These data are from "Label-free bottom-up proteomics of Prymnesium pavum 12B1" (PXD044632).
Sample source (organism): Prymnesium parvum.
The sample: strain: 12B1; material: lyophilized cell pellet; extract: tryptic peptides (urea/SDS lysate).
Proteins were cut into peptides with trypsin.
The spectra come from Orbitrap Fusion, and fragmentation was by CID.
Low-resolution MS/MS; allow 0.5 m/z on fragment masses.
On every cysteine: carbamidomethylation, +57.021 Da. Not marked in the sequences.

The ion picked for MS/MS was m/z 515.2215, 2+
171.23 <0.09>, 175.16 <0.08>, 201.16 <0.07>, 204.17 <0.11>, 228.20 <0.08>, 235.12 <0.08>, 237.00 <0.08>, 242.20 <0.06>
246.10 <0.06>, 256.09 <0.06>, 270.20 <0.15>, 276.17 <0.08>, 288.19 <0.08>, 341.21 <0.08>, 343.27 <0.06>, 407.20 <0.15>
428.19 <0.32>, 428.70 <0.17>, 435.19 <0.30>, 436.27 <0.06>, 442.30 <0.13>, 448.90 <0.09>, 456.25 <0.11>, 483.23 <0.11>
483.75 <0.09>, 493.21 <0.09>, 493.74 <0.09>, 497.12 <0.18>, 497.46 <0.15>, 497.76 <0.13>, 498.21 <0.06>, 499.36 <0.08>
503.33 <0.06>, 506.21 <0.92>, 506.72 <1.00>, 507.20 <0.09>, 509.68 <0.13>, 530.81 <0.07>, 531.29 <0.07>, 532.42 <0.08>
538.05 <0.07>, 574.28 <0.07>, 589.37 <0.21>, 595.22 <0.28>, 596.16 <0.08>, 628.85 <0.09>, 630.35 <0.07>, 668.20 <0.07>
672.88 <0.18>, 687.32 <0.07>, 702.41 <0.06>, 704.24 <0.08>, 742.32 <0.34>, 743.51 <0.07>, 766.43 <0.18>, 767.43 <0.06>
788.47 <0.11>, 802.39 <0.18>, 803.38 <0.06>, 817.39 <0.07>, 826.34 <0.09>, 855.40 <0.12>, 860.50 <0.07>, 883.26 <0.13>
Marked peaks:
b2	175.16
y2	276.17
b3	288.19
y3	407.20
y7 2+	428.19
b4	435.19
b4 isotope	436.27
prec-H2O 2+	506.21
y5	595.22
y5 isotope	596.16
y6	742.32
y6 isotope	743.51
y7	855.40
b8	883.26
Best candidate: SSLM[Oxidation]GMMEK
Assignment confidence: secure, 99%
Elemental formula: C40H72N10O15S3
Error: -5.5 ppm
Share of listed intensity explained: 34%
Bond coverage: 6 of 8
Protein match: Rab GDP dissociation inhibitor (AB1Y20_017789, A0AB34JPE9)
Location: 138-146
Species: Prymnesium parvum
Measured neutral mass: 1028.428 Da
Residues whose order the peaks leave open: G5-M6